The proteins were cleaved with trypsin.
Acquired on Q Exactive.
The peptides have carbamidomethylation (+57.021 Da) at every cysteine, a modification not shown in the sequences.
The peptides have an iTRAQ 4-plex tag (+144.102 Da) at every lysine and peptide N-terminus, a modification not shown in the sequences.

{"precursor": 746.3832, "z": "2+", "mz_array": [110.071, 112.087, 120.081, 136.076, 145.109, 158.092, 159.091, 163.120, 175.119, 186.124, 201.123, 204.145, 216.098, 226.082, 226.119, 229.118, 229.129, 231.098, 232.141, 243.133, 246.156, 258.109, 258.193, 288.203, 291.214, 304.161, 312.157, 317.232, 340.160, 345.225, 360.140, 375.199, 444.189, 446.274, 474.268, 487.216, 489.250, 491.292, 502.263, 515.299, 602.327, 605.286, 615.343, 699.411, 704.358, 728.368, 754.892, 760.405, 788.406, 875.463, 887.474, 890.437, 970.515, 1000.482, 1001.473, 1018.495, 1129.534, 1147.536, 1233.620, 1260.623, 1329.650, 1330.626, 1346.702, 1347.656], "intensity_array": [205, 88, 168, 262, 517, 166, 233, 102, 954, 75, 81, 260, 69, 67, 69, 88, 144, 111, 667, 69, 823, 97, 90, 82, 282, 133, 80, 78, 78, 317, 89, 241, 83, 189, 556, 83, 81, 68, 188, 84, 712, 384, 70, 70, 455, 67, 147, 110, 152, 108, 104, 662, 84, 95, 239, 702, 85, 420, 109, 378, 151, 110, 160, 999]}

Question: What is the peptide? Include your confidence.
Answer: SLEQWVTEEAR, firm

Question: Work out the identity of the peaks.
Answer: 175.119: y1; 246.156: y2; 375.199: y3; 605.286: y5; 704.358: y6; 890.437: y7; 1018.495: y8; 1147.536: y9; 1260.623: y10; 232.141: b1; 345.225: b2; 474.268: b3; 602.327: b4; 788.406: b5; 887.474: b6; 158.092: y1-NH3; 229.129: y2-NH3; 487.216: y4-NH3; 1000.482: y8-H2O; 1001.473: y8-NH3; 1129.534: y9-H2O; 970.515: b7-H2O; 204.145: a1; 317.232: a2; 446.274: a3; 201.123: internal VT; 231.098: internal TE; 243.133: internal LE; 258.109: internal EQ; 360.140: internal TEE; 444.189: internal EQW; 112.087: R-NH3 immonium; 159.091: W immonium; 145.109: intact tag

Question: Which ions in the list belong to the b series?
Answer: b1, b2, b3, b4, b5 and b6.

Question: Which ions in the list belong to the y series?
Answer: y1, y2, y3, y5, y6, y7, y8, y9 and y10.

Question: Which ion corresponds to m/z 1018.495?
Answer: The peak at m/z 1018.495 is the ion y8, which here means the last 8 residues (QWVTEEAR), charge 1+.